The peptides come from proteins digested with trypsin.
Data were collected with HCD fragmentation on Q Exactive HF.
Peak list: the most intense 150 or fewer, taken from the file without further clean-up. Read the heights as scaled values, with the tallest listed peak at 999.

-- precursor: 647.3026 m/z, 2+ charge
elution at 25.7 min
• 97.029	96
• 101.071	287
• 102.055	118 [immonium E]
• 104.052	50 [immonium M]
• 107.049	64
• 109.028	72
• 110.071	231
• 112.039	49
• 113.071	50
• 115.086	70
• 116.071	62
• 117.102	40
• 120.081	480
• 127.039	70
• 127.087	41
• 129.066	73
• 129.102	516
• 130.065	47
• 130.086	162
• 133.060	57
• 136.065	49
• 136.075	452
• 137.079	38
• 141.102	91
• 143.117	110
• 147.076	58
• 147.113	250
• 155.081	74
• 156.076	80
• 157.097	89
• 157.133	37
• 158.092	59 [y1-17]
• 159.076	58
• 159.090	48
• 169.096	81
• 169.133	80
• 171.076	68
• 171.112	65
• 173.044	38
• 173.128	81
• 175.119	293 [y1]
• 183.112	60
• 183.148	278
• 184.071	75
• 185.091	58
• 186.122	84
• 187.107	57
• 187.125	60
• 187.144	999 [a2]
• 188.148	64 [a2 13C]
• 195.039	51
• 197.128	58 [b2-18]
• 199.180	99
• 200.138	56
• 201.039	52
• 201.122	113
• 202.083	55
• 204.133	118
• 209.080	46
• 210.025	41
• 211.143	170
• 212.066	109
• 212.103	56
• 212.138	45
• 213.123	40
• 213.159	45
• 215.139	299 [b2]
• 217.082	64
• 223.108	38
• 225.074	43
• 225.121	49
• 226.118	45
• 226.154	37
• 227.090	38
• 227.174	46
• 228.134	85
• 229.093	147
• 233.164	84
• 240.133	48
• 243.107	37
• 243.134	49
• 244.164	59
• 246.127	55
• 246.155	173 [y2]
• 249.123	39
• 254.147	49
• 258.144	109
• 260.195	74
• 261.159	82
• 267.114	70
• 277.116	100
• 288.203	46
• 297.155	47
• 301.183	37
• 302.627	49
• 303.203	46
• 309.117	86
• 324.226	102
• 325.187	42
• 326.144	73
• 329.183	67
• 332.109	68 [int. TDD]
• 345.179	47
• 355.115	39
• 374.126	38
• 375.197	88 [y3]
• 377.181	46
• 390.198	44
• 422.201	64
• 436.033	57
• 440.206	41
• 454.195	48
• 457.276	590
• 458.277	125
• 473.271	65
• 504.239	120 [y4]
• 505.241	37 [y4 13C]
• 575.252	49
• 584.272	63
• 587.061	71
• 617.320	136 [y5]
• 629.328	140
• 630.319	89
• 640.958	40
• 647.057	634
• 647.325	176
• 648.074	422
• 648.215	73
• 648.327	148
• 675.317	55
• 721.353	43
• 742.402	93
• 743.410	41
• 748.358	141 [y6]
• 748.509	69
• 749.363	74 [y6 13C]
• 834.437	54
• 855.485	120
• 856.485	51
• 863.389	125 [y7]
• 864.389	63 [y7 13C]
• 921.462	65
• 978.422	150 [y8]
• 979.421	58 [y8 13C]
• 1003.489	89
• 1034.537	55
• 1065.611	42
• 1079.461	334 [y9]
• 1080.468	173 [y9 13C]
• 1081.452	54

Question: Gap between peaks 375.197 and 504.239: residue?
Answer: Taking the difference yields 129.042, in agreement with glutamate (E), residue mass 129.043.

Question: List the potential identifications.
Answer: TLTDDMIEEAR
Conf.: 0.99
Lower-ranked matches: none

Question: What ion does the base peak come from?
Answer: The annotation at m/z 187.144 is a2, which stands for the first 2 residues (TL), charge 1+, minus CO.